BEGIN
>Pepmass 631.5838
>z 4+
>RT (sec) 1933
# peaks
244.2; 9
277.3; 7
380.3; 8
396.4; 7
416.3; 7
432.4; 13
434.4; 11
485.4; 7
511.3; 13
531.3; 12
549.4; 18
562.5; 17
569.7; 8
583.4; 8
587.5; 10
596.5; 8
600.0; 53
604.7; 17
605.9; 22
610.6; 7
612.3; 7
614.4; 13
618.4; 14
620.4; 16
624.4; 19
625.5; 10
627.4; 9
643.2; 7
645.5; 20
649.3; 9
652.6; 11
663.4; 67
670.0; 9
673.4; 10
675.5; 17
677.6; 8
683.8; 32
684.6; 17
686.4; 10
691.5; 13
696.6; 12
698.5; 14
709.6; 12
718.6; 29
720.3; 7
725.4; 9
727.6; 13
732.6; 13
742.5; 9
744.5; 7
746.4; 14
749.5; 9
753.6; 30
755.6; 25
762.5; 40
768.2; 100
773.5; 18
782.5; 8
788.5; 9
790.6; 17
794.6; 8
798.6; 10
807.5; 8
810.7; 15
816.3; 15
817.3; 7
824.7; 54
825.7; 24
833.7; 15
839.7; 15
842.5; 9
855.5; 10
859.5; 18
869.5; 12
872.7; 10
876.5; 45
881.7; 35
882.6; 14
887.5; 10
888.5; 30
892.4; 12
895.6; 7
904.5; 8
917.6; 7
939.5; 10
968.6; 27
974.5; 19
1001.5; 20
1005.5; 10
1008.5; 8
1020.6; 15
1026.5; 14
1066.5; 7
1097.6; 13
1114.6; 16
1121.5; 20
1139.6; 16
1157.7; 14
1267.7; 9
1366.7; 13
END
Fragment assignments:
- b3, 380.3
- y4-H2O, 416.3
- y4, 434.4
- b4, 511.3
- y5, 549.4
- b5, 624.4
- precursor-H2O++++, 627.4
- y6, 663.4
- b12++, 683.8
- b13++, 732.6
- y7-H2O, 744.5
- y14++, 749.5
- b6 or b21-H2O+++, 753.6
- y7, 762.5
- b14++, 768.2
- b15++, 824.7
- y8-NH3, 859.5
- b16-H2O++, 872.7
- y8, 876.5
- b16++, 881.7
- b8, 939.5
- b9-H2O, 1008.5
- b9, 1026.5
- b10-H2O, 1121.5
- b10, 1139.6
- y11, 1157.7
- b11, 1267.7
- b12, 1366.7
Top candidate: LEHMIEEGSLKVPAINVNDSVTK
Probability: 99%
Alternatives: nothing close
Mods: none; Elemental formula: C109H183N29O37S; Calculated mass: 2522.3050 Da; Precursor neutral mass: 2522.306 Da

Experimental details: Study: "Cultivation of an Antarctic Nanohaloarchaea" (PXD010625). The sample: run type: fraction series; organism: Candidatus Nanohaloarchaeum antarcticus with Halorubrum lacusprofundi (enrichment co-culture); material: cells (whole cell protein extract); extract: SDS-PAGE gel slice, in-gel trypsin digest; fraction: gel slice below 52 kDa. The digest was prepared with trypsin. Mass spectrometer used: Orbitrap Fusion Lumos. Fragment tolerance: 0.5 m/z.